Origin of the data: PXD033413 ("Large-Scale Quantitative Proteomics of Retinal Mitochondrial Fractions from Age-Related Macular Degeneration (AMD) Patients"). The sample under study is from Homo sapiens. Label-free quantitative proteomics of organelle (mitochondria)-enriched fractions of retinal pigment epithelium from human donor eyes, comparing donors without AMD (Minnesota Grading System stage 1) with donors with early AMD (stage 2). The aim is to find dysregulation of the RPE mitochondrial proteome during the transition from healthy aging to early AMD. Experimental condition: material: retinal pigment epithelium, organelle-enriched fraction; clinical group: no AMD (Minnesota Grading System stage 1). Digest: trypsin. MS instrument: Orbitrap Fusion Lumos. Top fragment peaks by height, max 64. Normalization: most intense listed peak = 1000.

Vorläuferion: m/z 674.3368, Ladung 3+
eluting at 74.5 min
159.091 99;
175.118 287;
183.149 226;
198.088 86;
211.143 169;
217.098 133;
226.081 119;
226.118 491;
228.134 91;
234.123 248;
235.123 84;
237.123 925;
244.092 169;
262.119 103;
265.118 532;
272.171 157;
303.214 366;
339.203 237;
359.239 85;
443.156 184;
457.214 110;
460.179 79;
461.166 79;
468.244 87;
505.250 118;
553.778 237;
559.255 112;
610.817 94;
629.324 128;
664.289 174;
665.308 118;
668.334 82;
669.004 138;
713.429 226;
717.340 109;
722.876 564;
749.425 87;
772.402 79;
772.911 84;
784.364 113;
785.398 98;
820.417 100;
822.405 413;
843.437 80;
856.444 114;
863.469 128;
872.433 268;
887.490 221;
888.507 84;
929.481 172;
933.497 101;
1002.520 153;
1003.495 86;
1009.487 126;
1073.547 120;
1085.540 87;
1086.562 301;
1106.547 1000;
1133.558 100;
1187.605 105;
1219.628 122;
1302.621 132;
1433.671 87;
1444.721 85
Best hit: QDFSVPQLPHSSSHWLR
P(correct): 99%
Chemical formula: C91H133N27O26 | Calculated monoisotopic mass: 2019.9915 Da | Precursor mass error: -1.5 ppm | Explained intensity: 34% | Bond coverage: 9 of 16 | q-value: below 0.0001 | From protein: Melanocyte protein PMEL (PMEL, P40967) | Species: Homo sapiens | Precursor neutral mass: 2019.989 Da | Residues whose order the peaks leave open: Q1-D2, F3-S4, P6-Q7, S12-L16
Fragment assignments: y1 175.118; y6 785.398; y7 872.433; y8 1009.487; y8++ 505.250; y9 1106.547; y9++ 553.778; y10 1219.628; y12 1444.721; y12++ 722.876; y13++ 772.402; b2 244.092; b2-H2O 226.081; b4-H2O 460.179; b4-NH3 461.166; b5-H2O 559.255; b7-H2O 784.364; p-H2O+++ 668.334; int PQL 339.203; imm(W) 159.091